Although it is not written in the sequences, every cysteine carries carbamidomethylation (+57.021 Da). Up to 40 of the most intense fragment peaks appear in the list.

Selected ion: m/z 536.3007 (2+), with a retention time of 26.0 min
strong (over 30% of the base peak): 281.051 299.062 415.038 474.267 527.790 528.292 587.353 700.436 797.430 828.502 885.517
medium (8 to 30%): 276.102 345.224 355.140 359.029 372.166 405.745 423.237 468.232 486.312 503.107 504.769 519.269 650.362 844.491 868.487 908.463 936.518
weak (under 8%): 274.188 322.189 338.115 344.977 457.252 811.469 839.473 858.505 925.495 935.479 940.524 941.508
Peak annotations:
274.188 → y_2
345.224 → y_3
355.140 → b_3-NH3
372.166 → b_3
405.745 → y_7-H2O^2+
474.267 → y_4
527.790 → parent-NH3^2+
528.292 → parent-NH3^2+ 13C
587.353 → y_5
700.436 → y_6
811.469 → y_7-NH3
828.502 → y_7
868.487 → y_8-NH3
885.517 → y_8
Candidate peptides:
- WGQLIEAVR (confident)
Modifications: none
Molecular formula: C49H78N14O13
Theoretical neutral mass: 1070.5873 Da
Precursor error: -0.4 ppm
Protein match: O-methyltransferase family protein (MXAN_2296, Q1DA06)
Location: 115-123
Residues whose order the peaks leave open: V8-R9

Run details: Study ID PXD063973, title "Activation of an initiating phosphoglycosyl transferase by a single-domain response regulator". The sample is from Myxococcus xanthus DK 1622. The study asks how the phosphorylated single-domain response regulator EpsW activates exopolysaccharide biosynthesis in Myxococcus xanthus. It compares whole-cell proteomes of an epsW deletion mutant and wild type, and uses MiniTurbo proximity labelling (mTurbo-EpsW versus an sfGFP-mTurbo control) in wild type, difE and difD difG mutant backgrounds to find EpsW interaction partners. The sample: strain: DK1622 background; material: cells. Digestion enzyme: trypsin. The peptide ions were fragmented by HCD; the mass spectrometer was Orbitrap Exploris 480.